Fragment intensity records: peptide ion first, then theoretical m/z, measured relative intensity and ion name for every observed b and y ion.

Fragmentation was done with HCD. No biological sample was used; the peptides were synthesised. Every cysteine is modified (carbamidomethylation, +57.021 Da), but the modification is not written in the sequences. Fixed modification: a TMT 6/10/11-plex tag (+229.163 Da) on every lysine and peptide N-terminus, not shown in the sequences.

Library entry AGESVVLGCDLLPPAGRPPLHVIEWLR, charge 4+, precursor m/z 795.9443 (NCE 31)
175.119 1 y1
547.651 3 y14 3+
574.303 1 b4
580.002 24 y15 3+
673.372 10 b5
772.440 24 b6
820.973 12 y14 2+
869.499 100 y15 2+
885.524 14 b7
926.041 10 y16 2+
942.546 5 b8
982.583 4 y17 2+
1040.097 3 y18 2+
1120.112 2 y19 2+
1148.623 5 y20 2+
1205.165 2 y21 2+
1217.603 11 b10
1259.726 2 y10
1330.687 6 b11
1443.771 5 b12

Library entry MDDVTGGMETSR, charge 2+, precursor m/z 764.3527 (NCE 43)
175.119 48 y1
262.151 14 y2
361.211 18 b1
363.199 26 y3
476.238 29 b2
492.241 6 y4
591.265 100 b3
623.282 3 y5
680.303 5 y6
690.333 20 b4
737.325 14 y7
791.381 8 b5
838.372 9 y8
848.402 10 b6
905.424 46 b7
937.441 36 y9
1036.464 9 b8
1052.468 19 y10
1165.507 5 b9
1167.495 6 y11
1353.586 7 b11

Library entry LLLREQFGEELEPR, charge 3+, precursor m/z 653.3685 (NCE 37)
175.119 15 y1
272.172 100 y2
343.254 7 b1
363.265 3 b4 2+
401.214 2 y3
427.787 3 b5 2+
456.338 11 b2
491.816 3 b6 2+
514.298 9 y4
565.350 2 b7 2+
569.422 7 b3
593.861 3 b8 2+
643.341 6 y5
658.382 18 b9 2+
722.904 56 b10 2+
751.884 2 y12 2+
772.384 3 y6
779.446 23 b11 2+
808.426 5 y13 2+
829.405 13 y7
843.967 47 b12 2+
854.566 2 b5
892.493 3 b13 2+
976.473 7 y8
1104.532 3 y9
1233.575 3 y10
1315.757 1 b9
1444.800 3 b10